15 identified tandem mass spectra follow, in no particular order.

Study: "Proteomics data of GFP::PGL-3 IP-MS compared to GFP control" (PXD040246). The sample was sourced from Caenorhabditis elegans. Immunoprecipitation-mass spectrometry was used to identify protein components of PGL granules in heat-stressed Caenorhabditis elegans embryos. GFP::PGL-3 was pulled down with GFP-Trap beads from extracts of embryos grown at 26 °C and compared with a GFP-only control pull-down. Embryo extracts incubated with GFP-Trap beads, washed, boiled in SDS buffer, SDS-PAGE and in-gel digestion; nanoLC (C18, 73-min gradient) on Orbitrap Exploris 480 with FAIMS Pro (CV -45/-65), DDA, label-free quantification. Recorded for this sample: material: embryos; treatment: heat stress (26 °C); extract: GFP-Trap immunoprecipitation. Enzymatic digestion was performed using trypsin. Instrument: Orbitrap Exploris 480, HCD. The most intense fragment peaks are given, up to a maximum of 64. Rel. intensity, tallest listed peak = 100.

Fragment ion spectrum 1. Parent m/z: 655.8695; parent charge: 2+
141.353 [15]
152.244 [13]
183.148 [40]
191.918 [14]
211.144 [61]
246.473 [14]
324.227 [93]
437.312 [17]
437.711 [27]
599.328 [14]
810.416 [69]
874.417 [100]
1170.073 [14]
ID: IPLLPGPFGM(+15.99)PR
Confidence: fairly high
Elemental formula: C62H99N15O14S
Precursor error: +2.1 ppm
Matched intensity: 72%
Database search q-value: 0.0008
Source protein: PCI domain-containing protein (pqn-39, Q20576)
Residues: 552-563
Ions assigned: a2 = 183.148 | b2 = 211.144 | b3 = 324.227 | b4 = 437.312 | y8++ = 437.711 | y11++ = 599.328 | y8 = 874.417

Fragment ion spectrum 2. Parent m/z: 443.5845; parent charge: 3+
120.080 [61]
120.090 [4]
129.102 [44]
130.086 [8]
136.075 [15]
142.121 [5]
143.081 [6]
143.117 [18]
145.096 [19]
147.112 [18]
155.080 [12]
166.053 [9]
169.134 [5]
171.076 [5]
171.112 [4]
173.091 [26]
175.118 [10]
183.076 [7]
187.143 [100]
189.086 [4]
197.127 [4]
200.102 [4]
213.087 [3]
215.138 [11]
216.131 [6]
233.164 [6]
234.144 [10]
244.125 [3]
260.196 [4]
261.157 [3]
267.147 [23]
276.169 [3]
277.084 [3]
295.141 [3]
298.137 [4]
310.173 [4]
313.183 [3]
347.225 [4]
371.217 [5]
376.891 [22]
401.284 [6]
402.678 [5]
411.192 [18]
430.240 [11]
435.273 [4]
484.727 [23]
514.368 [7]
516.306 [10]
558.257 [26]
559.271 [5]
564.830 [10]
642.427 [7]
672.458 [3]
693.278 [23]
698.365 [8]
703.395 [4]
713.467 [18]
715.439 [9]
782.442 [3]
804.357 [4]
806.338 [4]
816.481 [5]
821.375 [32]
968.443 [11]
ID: EAPSKIENLISK
Confidence: fairly high
Elemental formula: C58H101N15O20
Precursor error: -2.3 ppm
Matched intensity: 23%
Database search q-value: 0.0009
Source protein: Exocyst complex component 4 (sec-8, Q9XWS2)
Residues: 145-156
Ions assigned: y1-H2O = 129.102 | y1-NH3 = 130.086 | y1 = 147.112 | a2 = 173.091 | b2-H2O = 183.076 | y2-H2O = 216.131 | y2 = 234.144 | b3 = 298.137 | y3 = 347.225 | y10+++ = 376.891 | y9++ = 516.306 | y10++ = 564.830 | y6 = 703.395 | y7 = 816.481

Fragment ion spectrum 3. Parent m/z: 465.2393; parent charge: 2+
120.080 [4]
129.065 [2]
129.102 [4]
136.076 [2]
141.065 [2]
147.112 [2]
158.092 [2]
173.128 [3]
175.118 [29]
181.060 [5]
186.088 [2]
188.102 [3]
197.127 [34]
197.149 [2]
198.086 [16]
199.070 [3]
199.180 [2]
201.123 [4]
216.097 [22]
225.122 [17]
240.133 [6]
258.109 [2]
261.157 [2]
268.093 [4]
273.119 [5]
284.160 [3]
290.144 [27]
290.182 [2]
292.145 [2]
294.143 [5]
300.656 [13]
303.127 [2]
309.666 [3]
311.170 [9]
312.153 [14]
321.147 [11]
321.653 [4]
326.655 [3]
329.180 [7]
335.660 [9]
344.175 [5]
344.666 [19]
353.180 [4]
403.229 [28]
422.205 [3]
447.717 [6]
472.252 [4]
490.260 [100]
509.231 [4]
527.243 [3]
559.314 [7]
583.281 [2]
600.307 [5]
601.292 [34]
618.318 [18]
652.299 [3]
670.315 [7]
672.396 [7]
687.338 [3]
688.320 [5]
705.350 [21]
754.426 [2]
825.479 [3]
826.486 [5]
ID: (-17.03)-QLSQSLDR
Confidence: high
Elemental formula: C38H64N12O15
Precursor error: +2.8 ppm
Matched intensity: 80%
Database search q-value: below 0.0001
Source protein: Vitellogenin-6 (vit-6, P18948)
Residues: 1006-1013
Ions assigned: y1-NH3 = 158.092 | internal LS-CO = 173.128 | y1 = 175.118 | internal SQ-CO = 188.102 | a2 = 197.127 | internal SQ-H2O = 198.086 | internal LS = 201.123 | internal SQ = 216.097 | b2 = 225.122 | y2-NH3 = 273.119 | a3 = 284.160 | y2 = 290.144 | b3-H2O = 294.143 | y5-H2O++ = 300.656 | internal SQS = 303.127 | internal LSQ-H2O = 311.170 | b3 = 312.153 | internal LSQ = 329.180 | y6-H2O++ = 344.175 | y6-NH3++ = 344.666 | y6++ = 353.180 | y3 = 403.229 | b4-H2O = 422.205 | y4-H2O = 472.252 | y4 = 490.260 | b5-H2O = 509.231 | b5 = 527.243 | y5-H2O = 600.307 | y5-NH3 = 601.292 | y5 = 618.318 | y6-H2O = 687.338 | y6-NH3 = 688.320 | y6 = 705.350

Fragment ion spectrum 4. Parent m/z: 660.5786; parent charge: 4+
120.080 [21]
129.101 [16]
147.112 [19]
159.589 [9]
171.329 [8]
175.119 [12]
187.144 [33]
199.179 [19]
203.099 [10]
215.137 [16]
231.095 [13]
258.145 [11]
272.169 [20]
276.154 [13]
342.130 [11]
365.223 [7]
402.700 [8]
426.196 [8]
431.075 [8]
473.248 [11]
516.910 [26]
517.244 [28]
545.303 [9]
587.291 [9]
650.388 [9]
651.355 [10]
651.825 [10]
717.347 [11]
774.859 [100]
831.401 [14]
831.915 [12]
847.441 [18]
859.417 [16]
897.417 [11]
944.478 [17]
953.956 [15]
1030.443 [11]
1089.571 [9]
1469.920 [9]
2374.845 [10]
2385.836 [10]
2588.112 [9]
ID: TLGEFSVIMLPEDGYKPQDKDEK
Confidence: fairly high
Elemental formula: C117H183N27O40S
Precursor error: +0.6 ppm
Matched intensity: 53%
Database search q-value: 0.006
Source protein: Ku domain-containing protein (cku-70, Q9U2D2)
Residues: 188-210
Ions assigned: F immonium = 120.080 | y1-H2O = 129.101 | y1 = 147.112 | a2 = 187.144 | b2 = 215.137 | y2-H2O = 258.145 | y2 = 276.154 | internal PED = 342.130 | y13+++ = 516.910 | y13+++ isotope = 517.244 | y13++ = 774.859 | y14++ = 831.401 | b8 = 847.441 | y7 = 859.417

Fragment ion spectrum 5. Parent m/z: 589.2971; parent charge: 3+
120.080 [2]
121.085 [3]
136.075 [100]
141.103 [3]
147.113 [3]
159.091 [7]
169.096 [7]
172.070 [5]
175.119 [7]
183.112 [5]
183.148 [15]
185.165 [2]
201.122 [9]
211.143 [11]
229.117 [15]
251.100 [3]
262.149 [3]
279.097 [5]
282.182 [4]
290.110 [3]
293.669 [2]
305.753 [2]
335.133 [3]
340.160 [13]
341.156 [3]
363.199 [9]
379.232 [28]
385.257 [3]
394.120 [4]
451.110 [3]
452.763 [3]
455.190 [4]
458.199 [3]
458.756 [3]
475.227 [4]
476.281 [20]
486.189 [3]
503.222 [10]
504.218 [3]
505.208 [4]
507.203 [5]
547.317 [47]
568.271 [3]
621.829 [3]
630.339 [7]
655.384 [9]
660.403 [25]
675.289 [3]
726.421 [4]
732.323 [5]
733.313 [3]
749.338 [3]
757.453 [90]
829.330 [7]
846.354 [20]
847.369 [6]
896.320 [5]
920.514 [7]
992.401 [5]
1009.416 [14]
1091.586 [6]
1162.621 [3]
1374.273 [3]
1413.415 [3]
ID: IDYDPAGNYPLALTSR
Confidence: high
Elemental formula: C79H120N20O26
Precursor error: +0.7 ppm
Matched intensity: 84%
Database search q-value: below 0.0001
Source protein: A-to-I RNA editing regulator adr-1 (adr-1, Q9U3D6)
Residues: 602-617
Ions assigned: Y immonium = 136.075 | internal PA-CO = 141.103 | internal PA = 169.096 | internal GN = 172.070 | y1 = 175.119 | internal PL-CO = 183.148 | a2 = 201.122 | internal PL = 211.143 | b2 = 229.117 | internal DY-CO = 251.100 | y2 = 262.149 | internal DY = 279.097 | internal PLA = 282.182 | internal GNY = 335.133 | internal PAGN = 340.160 | y3 = 363.199 | y7++ = 379.232 | internal DYD = 394.120 | y4 = 476.281 | internal PAGNY = 503.222 | b4 = 507.203 | y5 = 547.317 | y12-NH3++ = 621.829 | y12++ = 630.339 | y6 = 660.403 | b6 = 675.289 | b7 = 732.323 | y7 = 757.453 | b8-NH3 = 829.330 | b8 = 846.354 | y8 = 920.514 | b9-NH3 = 992.401 | b9 = 1009.416 | y10 = 1091.586 | y11 = 1162.621

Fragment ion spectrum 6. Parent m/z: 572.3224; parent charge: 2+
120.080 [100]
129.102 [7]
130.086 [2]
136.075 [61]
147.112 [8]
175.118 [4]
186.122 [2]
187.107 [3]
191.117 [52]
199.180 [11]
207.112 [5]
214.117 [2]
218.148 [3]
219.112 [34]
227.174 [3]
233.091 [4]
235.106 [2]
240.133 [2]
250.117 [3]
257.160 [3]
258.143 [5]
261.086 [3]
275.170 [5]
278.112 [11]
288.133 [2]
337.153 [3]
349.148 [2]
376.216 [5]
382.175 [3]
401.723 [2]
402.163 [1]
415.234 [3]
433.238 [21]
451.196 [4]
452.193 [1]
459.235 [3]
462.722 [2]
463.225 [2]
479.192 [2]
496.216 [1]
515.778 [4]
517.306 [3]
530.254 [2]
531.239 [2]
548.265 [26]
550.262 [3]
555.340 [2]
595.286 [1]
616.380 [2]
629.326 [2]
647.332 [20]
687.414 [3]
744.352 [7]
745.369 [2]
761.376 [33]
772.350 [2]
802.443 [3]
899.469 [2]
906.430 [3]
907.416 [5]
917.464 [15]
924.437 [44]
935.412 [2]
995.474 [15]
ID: LIDDAVKVDR
Confidence: fairly high
Elemental formula: C49H86N14O17
Precursor error: +0.6 ppm
Matched intensity: 9%
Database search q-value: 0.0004
Source protein: Vacuolar protein sorting-associated protein 29 (vps-29, Q86D99)
Residues: 173-182
Ions assigned: y1 = 175.118 | a2 = 199.180 | b2 = 227.174 | y7++ = 401.723 | y8++ = 459.235 | y9++ = 515.778 | y4 = 517.306 | y5 = 616.380 | y6 = 687.414 | y7 = 802.443 | y8 = 917.464

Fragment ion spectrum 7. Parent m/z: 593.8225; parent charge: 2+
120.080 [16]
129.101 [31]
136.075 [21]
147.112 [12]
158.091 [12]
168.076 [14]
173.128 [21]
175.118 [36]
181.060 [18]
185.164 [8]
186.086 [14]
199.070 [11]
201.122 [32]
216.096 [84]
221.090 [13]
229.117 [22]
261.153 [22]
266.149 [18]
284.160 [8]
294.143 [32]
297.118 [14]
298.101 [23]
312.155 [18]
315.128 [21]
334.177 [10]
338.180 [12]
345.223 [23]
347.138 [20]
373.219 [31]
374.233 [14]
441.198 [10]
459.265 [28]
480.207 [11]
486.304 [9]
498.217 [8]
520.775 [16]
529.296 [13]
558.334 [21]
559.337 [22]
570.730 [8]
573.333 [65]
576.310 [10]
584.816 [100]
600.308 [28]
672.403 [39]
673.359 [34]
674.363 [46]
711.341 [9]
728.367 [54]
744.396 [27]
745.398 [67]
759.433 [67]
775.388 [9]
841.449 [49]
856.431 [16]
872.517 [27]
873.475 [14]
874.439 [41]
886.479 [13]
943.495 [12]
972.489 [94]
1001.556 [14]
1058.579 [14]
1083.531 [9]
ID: QGELSVSLPTR
Confidence: high
Elemental formula: C50H87N15O18
Precursor error: -4.1 ppm
Matched intensity: 31%
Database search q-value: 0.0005
Source protein: WD_REPEATS_REGION domain-containing protein (rbc-2, Q9BL05)
Residues: 817-827
Ions assigned: a2 = 158.091 | b2-H2O = 168.076 | y1 = 175.118 | b2 = 186.086 | b3-H2O = 297.118 | b3-NH3 = 298.101 | b3 = 315.128 | y3 = 373.219 | y4 = 486.304 | b5-NH3 = 498.217 | y5 = 573.333 | precursor-H2O++ = 584.816 | y6 = 672.403 | y7 = 759.433 | y8 = 872.517 | y9 = 1001.556 | y10 = 1058.579

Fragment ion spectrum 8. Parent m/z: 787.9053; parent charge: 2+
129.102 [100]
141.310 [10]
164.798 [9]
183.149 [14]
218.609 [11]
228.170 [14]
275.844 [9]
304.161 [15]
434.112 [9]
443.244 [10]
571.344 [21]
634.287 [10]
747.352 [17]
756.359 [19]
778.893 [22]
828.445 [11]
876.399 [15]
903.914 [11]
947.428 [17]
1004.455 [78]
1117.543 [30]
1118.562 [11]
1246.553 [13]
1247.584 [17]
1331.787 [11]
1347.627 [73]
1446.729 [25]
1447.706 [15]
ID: KVTELGAELSNEER
Confidence: high
Elemental formula: C65H111N19O26
Precursor error: +0.8 ppm
Matched intensity: 56%
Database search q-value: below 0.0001
Source protein: 14-3-3-like protein 2 (ftt-2, Q20655)
Residues: 30-43
Ions assigned: b2 = 228.170 | y2 = 304.161 | b5 = 571.344 | y5 = 634.287 | y6 = 747.352 | precursor-H2O++ = 778.893 | b8 = 828.445 | y7 = 876.399 | y8 = 947.428 | y9 = 1004.455 | y10 = 1117.543 | y12 = 1347.627 | y13 = 1446.729

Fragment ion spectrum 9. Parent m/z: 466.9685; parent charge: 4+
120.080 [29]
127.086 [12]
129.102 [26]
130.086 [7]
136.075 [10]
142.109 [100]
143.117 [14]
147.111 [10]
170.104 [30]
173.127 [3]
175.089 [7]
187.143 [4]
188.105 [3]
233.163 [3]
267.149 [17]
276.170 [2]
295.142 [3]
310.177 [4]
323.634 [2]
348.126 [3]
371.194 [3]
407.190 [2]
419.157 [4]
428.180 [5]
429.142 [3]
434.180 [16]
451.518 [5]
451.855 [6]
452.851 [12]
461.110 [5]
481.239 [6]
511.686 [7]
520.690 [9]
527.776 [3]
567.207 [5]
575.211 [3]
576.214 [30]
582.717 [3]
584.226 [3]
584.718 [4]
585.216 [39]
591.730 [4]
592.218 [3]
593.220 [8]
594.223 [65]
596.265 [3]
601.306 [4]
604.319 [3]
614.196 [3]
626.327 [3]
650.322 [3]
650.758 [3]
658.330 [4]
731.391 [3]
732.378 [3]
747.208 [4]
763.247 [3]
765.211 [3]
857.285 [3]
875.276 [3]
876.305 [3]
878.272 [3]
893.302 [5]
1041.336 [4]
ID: AMDTMNFEALHGKPM(+15.99)R
Confidence: fairly high
Elemental formula: C78H125N23O24S3
Precursor error: +1.0 ppm
Matched intensity: 10%
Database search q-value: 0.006
Ions assigned: F immonium = 120.080 | a2 = 175.089 | y6++ = 371.194 | b4 = 419.157 | y9++ = 527.776 | y10++ = 601.306 | y5 = 604.319 | y11-CH4SO++ = 626.327 | y11++ = 658.330

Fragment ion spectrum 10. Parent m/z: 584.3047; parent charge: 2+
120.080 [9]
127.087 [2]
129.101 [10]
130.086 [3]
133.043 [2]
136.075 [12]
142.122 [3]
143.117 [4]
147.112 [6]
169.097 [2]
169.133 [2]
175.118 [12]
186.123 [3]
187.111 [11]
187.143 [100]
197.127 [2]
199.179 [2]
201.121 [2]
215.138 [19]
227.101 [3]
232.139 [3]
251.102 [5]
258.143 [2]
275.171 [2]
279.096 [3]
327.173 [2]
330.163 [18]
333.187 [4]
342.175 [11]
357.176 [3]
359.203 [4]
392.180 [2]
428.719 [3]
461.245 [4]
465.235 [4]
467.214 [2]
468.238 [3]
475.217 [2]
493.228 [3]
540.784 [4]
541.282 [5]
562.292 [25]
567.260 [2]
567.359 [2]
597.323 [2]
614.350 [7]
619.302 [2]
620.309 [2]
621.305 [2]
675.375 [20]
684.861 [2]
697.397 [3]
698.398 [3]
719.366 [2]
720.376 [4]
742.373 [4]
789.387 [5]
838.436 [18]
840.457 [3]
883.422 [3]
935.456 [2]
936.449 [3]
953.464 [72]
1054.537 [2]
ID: TIDYLTQTGR
Confidence: high
Elemental formula: C50H82N14O18
Precursor error: +1.5 ppm
Matched intensity: 67%
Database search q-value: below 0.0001
Source protein: Cytoplasmic aconitate hydratase (aco-1, Q23500)
Residues: 315-324
Ions assigned: Y immonium = 136.075 | y1 = 175.118 | a2 = 187.143 | b2-H2O = 197.127 | b2 = 215.138 | y2 = 232.139 | internal DY-CO = 251.102 | internal DY = 279.096 | b3 = 330.163 | y3 = 333.187 | internal IDY = 392.180 | y4 = 461.245 | a4 = 465.235 | b4-H2O = 475.217 | b4 = 493.228 | y5 = 562.292 | y6 = 675.375 | y7 = 838.436 | y8-H2O = 935.456 | y8 = 953.464

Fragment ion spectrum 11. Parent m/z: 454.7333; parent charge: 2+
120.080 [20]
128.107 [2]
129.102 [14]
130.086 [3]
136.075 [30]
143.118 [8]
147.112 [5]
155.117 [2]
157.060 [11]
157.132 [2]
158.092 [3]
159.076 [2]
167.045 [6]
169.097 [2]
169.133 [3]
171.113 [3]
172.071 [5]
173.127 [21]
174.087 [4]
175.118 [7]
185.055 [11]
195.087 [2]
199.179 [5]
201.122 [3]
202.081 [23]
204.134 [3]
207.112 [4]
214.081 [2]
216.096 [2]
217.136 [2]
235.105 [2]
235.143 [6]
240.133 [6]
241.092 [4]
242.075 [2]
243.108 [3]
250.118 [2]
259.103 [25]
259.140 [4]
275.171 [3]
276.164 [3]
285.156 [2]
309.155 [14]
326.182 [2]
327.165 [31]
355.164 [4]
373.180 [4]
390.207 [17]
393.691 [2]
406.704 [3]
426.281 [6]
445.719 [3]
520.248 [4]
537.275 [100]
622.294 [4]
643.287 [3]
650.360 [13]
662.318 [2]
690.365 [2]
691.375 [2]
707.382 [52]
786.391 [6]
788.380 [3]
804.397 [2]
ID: SNGIFNTR
Confidence: high
Elemental formula: C38H61N13O13
Precursor error: +1.0 ppm
Matched intensity: 58%
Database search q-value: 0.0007
Source protein: PIP-1 (spn-4, G5EF02)
Residues: 187-194
Ions assigned: F immonium = 120.080 | internal GI-CO = 143.118 | y1-NH3 = 158.092 | internal GI = 171.113 | internal NG = 172.071 | a2 = 174.087 | y1 = 175.118 | b2-NH3 = 185.055 | b2 = 202.081 | internal NT = 216.096 | b3-H2O = 241.092 | b3-NH3 = 242.075 | b3 = 259.103 | y2-NH3 = 259.140 | y2 = 276.164 | internal NGI = 285.156 | b4-NH3 = 355.164 | y3-NH3 = 373.180 | y3 = 390.207 | y4-NH3 = 520.248 | y4 = 537.275 | y5 = 650.360 | y6 = 707.382 | y7-NH3 = 804.397

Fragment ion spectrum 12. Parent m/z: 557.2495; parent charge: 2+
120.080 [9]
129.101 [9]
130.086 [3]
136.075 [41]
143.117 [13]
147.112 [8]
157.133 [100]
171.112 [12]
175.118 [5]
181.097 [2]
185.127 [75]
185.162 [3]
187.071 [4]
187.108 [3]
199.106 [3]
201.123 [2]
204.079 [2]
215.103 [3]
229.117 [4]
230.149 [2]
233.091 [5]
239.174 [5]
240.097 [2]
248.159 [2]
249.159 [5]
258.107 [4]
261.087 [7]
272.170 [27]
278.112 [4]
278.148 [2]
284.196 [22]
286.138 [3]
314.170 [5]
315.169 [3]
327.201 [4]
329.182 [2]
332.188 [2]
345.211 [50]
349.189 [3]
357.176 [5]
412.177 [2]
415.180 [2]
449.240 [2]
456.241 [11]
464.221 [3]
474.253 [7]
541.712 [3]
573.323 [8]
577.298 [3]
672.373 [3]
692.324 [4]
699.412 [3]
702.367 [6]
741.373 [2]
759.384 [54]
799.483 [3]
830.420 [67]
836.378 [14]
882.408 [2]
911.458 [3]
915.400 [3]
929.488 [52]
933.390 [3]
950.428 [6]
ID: YNGSDLDAMK
Confidence: fairly high
Elemental formula: C46H72N12O18S
Precursor error: +3.3 ppm
Matched intensity: 15%
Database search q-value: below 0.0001
Source protein: Probable 26S proteasome regulatory subunit rpn-6.1 (rpn-6.1, Q20938)
Residues: 295-304
Ions assigned: y1-H2O = 129.101 | y1-NH3 = 130.086 | Y immonium = 136.075 | y1 = 147.112 | b2-NH3 = 261.087 | b2 = 278.112 | y2 = 278.148 | y3 = 349.189 | y5 = 577.298 | y6 = 692.324 | y8 = 836.378 | y9-NH3 = 933.390 | y9 = 950.428

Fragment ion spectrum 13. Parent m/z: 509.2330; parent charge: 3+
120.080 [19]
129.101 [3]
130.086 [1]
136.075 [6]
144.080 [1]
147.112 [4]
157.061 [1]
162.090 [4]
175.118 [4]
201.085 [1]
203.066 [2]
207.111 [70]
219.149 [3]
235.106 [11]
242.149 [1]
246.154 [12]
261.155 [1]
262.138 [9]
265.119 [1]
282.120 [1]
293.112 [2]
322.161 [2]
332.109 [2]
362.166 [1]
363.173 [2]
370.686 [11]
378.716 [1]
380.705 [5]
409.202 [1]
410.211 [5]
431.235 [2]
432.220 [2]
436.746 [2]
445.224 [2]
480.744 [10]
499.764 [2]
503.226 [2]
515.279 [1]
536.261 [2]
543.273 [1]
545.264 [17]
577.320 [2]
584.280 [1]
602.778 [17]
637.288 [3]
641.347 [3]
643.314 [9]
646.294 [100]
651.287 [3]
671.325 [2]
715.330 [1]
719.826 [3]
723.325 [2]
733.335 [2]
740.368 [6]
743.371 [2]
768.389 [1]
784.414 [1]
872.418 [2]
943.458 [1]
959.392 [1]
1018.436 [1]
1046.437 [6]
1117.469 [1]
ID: SFSDEAEATRGEAR
Confidence: high
Elemental formula: C61H96N20O26
Precursor error: -2.2 ppm
Matched intensity: 71%
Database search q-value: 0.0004
Source protein: Kinesin-like protein (bmk-1, G5ECF4)
Residues: 796-809
Ions assigned: F immonium = 120.080 | y1 = 175.118 | internal EA = 201.085 | internal SD = 203.066 | a2 = 207.111 | b2 = 235.106 | y2 = 246.154 | internal SDE = 332.109 | y7++ = 380.705 | y4 = 432.220 | y8++ = 445.224 | y9++ = 480.744 | precursor-H2O+++ = 503.226 | y10-H2O++ = 536.261 | y10++ = 545.264 | y11++ = 602.778 | y12-H2O++ = 637.288 | y12++ = 646.294 | y13++ = 719.826 | y7-NH3 = 743.371 | y8-NH3 = 872.418 | y9-NH3 = 943.458

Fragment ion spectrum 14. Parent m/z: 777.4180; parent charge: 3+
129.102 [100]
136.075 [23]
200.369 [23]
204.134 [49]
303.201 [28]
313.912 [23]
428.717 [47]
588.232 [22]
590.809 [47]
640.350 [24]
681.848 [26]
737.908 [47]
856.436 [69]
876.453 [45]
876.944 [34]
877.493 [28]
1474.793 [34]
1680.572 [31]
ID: KFQDTVHPLNVTLEELYVGK
Confidence: fairly high
Elemental formula: C107H168N26O32
Precursor error: +0.2 ppm
Matched intensity: 77%
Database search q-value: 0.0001
Source protein: DNaJ domain (Prokaryotic heat shock protein) (dnj-19, O16303)
Residues: 138-157
Ions assigned: y1-H2O = 129.102 | Y immonium = 136.075 | y2 = 204.134 | y3 = 303.201 | b7++ = 428.717 | b10++ = 590.809 | b11++ = 640.350 | b12-H2O++ = 681.848 | y13++ = 737.908 | b7 = 856.436 | b15++ = 876.453 | y13 = 1474.793

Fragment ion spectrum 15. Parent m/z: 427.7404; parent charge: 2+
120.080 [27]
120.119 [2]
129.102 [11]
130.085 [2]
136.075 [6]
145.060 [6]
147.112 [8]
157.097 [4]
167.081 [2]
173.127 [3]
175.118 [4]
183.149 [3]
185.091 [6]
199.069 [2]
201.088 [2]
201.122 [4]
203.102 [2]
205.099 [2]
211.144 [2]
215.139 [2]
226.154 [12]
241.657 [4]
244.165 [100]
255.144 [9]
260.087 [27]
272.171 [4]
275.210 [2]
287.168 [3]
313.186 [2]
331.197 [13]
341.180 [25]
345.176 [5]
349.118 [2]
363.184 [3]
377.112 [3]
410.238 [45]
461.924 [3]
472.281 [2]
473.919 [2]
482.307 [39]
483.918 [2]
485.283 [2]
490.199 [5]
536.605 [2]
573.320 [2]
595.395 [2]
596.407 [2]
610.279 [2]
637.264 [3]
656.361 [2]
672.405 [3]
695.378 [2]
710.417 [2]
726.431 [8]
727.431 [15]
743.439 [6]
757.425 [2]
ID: SGDIPLPR
Confidence: fairly high
Elemental formula: C37H63N11O12
Precursor error: +0.6 ppm
Matched intensity: 21%
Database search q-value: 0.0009
Source protein: CID domain-containing protein (tag-65, G5ED97)
Residues: 21-28
Ions assigned: b2 = 145.060 | y1 = 175.118 | y4++ = 241.657 | y2-NH3 = 255.144 | b3 = 260.087 | y2 = 272.171 | y4 = 482.307 | y5 = 595.395 | y6 = 710.417